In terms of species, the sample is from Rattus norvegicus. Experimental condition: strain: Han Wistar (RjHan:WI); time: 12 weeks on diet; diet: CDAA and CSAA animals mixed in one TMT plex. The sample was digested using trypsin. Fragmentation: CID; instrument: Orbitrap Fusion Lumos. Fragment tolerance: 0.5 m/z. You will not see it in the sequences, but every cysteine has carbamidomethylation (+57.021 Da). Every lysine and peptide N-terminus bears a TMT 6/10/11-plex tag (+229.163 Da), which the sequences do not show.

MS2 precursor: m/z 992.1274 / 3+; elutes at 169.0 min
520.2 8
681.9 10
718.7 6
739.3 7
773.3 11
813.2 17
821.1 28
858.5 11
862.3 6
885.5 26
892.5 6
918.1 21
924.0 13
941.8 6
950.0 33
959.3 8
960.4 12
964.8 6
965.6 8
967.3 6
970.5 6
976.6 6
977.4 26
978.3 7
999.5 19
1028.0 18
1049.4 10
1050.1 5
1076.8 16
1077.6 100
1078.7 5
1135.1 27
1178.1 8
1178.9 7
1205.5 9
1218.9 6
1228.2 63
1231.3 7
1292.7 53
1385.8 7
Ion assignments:
- y5, 520.2
- b8^2+, 681.9
- b10^2+, 821.1
- b6-18, 858.5
- b11^2+, 885.5
- b12^2+, 950.0
- y10-18, 959.3
- y10-17, 960.4
- y16-18^2+, 976.6
- y10, 977.4
- y10 13C, 978.3
- b13^2+, 999.5
- b14^2+, 1028.0
- y17^2+, 1050.1
- b15^2+, 1077.6
- b16^2+, 1135.1
- b17^2+, 1178.9
- y12, 1205.5
- b18^2+, 1228.2
- b19^2+, 1292.7
- b21^2+, 1385.8
Rank 1: EDM[Oxidation]AALEKDYEEVGVDSVEGEGE [99%]
Modifications: oxidation on M3 | Matched intensity: 74% | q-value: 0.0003 | Measured neutral mass: 2973.360 Da | Specificity: one end was not made by the enzyme | Order not shown by the fragments: E1-L6, E7-K8, D9-Y10, G20-E21, G22-E23